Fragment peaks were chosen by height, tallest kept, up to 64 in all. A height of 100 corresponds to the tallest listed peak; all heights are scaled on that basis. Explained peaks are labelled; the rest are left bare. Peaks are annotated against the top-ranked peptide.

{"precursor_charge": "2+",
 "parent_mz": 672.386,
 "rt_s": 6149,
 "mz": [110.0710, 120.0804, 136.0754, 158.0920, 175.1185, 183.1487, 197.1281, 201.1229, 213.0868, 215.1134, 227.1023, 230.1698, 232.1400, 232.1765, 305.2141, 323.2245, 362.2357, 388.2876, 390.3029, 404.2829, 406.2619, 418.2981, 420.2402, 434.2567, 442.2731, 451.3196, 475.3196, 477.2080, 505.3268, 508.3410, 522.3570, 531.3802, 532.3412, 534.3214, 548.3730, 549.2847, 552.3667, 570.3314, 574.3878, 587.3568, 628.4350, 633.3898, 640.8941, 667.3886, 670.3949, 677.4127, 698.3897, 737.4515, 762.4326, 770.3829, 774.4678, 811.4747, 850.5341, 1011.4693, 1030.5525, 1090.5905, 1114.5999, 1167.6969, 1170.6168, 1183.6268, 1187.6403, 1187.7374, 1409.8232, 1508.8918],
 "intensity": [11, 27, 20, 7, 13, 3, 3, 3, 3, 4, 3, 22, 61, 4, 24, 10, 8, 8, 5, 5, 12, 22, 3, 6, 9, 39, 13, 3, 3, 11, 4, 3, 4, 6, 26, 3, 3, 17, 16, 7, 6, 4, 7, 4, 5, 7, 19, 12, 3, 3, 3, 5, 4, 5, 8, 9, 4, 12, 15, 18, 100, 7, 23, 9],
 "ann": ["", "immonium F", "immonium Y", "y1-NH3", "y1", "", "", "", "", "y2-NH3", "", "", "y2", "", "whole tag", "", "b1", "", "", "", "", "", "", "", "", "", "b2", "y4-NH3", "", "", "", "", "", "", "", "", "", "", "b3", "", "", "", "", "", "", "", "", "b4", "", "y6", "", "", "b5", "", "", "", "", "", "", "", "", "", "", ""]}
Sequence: (+304.21)-GLVYIFN(+0.98)GR
Estimated confidence: confident, 99%
Intensity explained: 29%
Bond coverage: 7 of 8
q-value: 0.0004
Species: Mus musculus
Precursor neutral mass: 1342.757 Da
Residues whose order the peaks leave open: F6-N7

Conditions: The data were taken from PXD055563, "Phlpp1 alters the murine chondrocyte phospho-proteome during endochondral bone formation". The sample is from Mus musculus. The sample: material: chondrocytes; extract: total protein (unenriched); fraction: 03. Cleavage enzyme: trypsin. The experiment used Orbitrap Fusion Lumos as its mass spectrometer.